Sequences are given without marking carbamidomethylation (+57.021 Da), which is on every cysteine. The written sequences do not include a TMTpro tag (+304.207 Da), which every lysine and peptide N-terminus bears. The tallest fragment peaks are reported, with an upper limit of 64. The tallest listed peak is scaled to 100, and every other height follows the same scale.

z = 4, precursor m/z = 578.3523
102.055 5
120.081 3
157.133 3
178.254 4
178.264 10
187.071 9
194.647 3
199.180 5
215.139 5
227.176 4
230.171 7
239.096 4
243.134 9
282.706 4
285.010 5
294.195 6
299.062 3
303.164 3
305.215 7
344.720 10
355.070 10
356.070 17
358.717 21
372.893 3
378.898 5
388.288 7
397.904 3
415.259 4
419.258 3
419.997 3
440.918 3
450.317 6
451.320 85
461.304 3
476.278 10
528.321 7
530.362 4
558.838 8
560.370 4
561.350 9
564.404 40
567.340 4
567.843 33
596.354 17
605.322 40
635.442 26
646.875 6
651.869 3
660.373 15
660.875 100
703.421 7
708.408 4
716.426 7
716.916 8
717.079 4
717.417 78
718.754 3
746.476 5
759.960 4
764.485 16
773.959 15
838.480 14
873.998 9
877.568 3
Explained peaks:
mz,ion
660.875,b8++
451.320,y1
717.417,b9++
564.404,y2
605.322,b4
567.843,b6++
635.442,y3
596.354,b7++
764.485,y4
773.959,b10++
838.480,b11++
476.278,b3
873.998,b12++
243.134,internal EL
187.071,internal GE
558.838,b6-H2O++
305.215,intact tag
716.426,internal GEPK
215.139,internal EL-CO
102.055,immonium E
746.476,y4-H2O
199.180,internal LL-CO
227.176,internal LL
708.408,b9-H2O++
282.706,y2++
530.362,internal PK
419.258,b2
877.568,y5
651.869,b8-H2O++
Rank 1: GGGEPKGELLEAIK
How sure: 0.99
Other candidates: n/a
Modifications: only the fixed ones
Molecular formula: C85[13C]21H179N19[15N]6O30
Calculated mass: 2309.3776 Da
Error: +1.1 ppm
Matched intensity: 72%
Bond coverage: 11 of 13
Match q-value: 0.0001
Species: Mus musculus

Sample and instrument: The biological material was derived from Mus musculus. The sample: material: heart. Proteolysis was carried out with trypsin. MS instrument: Orbitrap Fusion Lumos | fragmentation: HCD.